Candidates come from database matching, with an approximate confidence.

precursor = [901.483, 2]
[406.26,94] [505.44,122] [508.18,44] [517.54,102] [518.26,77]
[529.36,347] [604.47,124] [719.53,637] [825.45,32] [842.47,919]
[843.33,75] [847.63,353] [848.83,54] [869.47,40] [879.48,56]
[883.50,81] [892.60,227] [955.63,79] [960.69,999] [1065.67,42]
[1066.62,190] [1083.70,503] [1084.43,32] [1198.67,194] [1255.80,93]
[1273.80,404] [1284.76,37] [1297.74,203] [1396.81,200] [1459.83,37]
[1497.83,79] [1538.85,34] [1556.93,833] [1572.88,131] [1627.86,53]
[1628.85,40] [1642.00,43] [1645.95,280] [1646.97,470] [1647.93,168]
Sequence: [TMTpro]-TVVDQIPSEPADAR 99%
Chemical formula: C71[13C]7H129N19[15N]2O27
Monoisotopic mass: 1800.9542 Da
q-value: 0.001
Organism: Streptomyces venezuelae
Explained peaks: 406.26 b1 | 505.44 b2 | 529.36 y5 | 604.47 b3 | 719.53 b4 | 825.45 y8-NH3 | 842.47 y8 | 843.33 y8 M+1 | 847.63 b5 | 848.83 b5 M+1 | 892.60 precursor-H2O++ | 955.63 y9 | 960.69 b6 | 1065.67 y10-H2O | 1066.62 y10-NH3 | 1083.70 y10 | 1198.67 y11 | 1255.80 b9-H2O | 1273.80 b9 | 1297.74 y12 | 1396.81 y13 | 1538.85 b12-H2O | 1556.93 b12 | 1627.86 b13 | 1628.85 b13 M+1

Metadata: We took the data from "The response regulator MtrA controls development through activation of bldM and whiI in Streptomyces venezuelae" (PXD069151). Biological source: Streptomyces venezuelae. The sample: strain: NRRL B-65442; material: mycelium from agar colonies; time: 5 days; mixed channels: wild type and mtrA deletion, each on MYM agar and R2YE agar; genome: NZ_CP018074.1. The digesting enzyme was trypsin. Acquired on Orbitrap Eclipse with CID. Expect fragment mass errors of up to 0.5 m/z.